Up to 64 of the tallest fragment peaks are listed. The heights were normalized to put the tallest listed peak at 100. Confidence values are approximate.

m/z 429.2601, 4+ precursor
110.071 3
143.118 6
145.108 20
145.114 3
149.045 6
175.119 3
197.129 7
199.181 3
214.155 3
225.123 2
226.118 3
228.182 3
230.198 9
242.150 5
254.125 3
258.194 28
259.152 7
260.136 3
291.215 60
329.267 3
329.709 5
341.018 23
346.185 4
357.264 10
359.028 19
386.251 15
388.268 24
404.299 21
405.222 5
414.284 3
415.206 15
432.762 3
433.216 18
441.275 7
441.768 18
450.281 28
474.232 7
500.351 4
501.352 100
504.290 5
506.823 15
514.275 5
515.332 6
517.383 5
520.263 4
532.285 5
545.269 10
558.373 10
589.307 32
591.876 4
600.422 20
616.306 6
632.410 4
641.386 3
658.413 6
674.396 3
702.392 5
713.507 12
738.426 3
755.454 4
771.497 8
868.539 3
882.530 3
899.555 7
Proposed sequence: (itraq4)-NSSVGLIQLNRPK(itraq4) (secure, 99%)
PTMs: an iTRAQ 4-plex tag on the N-terminus and an iTRAQ 4-plex tag on K13; Molecular formula: C69[13C]6H132N22[15N]2O21; Precursor error: -1.6 ppm; Share of listed intensity explained: 47%; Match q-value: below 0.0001; Measured neutral mass: 1713.011 Da
Marked peaks:
145.108  tag ion
214.155  internal IQ-28
242.150  internal IQ
259.152  b1
291.215  y1
329.709  y4^2
346.185  b2
386.251  y5^2
388.268  y2
405.222  a3
415.206  b3-18
433.216  b3
441.768  y6-17^2
450.281  y6^2
504.290  a4
506.823  y7^2
514.275  b4-18
532.285  b4
589.307  b5
591.876  y9^2
641.386  y4-17
658.413  y4
674.396  a6
702.392  b6
771.497  y5
882.530  y6-17
899.555  y6

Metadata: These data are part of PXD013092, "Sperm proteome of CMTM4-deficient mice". Sample species: Mus musculus. The sample: material: sperm; itraq mix: Cmtm4 knockout and wild type. Proteins were digested with trypsin. Instrument | Q Exactive.